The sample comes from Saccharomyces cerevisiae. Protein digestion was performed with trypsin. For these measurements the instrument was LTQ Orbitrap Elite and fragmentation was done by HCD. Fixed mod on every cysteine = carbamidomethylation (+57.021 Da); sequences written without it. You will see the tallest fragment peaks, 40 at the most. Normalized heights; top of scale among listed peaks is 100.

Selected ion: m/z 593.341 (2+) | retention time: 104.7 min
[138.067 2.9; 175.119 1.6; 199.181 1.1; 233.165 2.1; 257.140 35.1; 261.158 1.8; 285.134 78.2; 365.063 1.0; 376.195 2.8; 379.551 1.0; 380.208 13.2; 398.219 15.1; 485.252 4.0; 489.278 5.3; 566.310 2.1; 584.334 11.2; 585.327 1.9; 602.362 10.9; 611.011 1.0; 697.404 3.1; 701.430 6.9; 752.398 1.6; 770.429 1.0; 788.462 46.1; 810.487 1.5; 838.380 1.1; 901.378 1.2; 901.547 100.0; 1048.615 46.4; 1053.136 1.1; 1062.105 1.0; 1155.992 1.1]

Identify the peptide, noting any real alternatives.
HFISVILNSR (confident)

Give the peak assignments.
y1+ (175.119) | FI-CO internal (233.165) | a2+ (257.140) | FI internal (261.158) | b2+ (285.134) | y3+ (376.195) | b3-H2O+ (380.208) | b3+ (398.219) | b4+ (485.252) | y4+ (489.278) | b5-H2O+ (566.310) | precursor-H2O++ (584.334) | y5+ (602.362) | b6+ (697.404) | y6+ (701.430) | y7+ (788.462) | b7+ (810.487) | y8+ (901.547) | y9+ (1048.615)

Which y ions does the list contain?
y1, y3, y4, y5, y6, y7, y8 and y9.